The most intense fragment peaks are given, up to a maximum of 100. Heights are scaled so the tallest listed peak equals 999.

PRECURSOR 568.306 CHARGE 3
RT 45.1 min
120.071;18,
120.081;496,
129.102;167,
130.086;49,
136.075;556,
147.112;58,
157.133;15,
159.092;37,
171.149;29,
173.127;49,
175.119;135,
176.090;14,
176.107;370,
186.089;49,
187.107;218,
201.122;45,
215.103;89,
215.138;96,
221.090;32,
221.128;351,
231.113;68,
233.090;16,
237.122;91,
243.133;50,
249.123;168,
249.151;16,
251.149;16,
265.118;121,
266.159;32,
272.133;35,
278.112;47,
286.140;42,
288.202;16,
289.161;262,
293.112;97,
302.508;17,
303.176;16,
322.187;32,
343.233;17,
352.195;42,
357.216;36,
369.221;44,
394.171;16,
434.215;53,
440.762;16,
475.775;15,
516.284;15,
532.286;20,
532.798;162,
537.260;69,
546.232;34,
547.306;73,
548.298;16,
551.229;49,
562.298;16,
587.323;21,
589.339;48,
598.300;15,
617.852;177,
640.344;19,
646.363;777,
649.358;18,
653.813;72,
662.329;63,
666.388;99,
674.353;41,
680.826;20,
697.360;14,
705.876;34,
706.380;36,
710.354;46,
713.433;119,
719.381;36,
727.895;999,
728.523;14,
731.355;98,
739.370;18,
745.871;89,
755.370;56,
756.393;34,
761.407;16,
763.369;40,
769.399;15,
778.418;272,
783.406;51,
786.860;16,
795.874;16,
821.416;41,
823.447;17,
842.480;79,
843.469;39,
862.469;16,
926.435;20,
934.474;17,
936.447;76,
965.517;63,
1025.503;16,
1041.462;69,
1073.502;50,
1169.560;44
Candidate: FTYGGLNAGRPVTPPR
Confidence: almost certain
Monoisotopic mass: 1701.8951 Da
Organism: Nasonia vitripennis
Precursor neutral mass: 1701.896 Da
Order not fixed by the main ion series: A8-R10, P11-T13
Assignments: {"727.90": "y14^2+", "646.36": "y13^2+", "136.08": "immonium Y", "120.08": "immonium F", "221.13": "a2", "778.42": "y15^2+", "617.85": "y12^2+", "249.12": "b2", "532.80": "y10^2+", "175.12": "y1", "265.12": "int(TY)", "666.39": "y6", "237.12": "int(TY-CO)", "231.11": "b2-H2O", "173.13": "int(VT-CO)", "589.34": "y11^2+", "278.11": "int(YGG)", "201.12": "int(VT)", "369.22": "y3", "352.20": "y3-NH3", "719.38": "y14-NH3^2+", "756.39": "b15-NH3^2+", "221.09": "int(YG)", "649.36": "y6-NH3", "562.30": "p-H2O^3+", "394.17": "b3-H2O", "475.78": "y9^2+"}
Another precursor seems to contribute: LETSSIHDFSAGVANR (3+), giving b2 243.13, y2 289.16, y5 516.28, y6 587.32, y7 674.35, y9 936.45, y10 1073.50

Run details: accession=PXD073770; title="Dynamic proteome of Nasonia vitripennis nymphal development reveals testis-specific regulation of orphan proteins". Organism(s): Nasonia vitripennis. Cleavage enzyme: trypsin. The instrument was Q Exactive HF.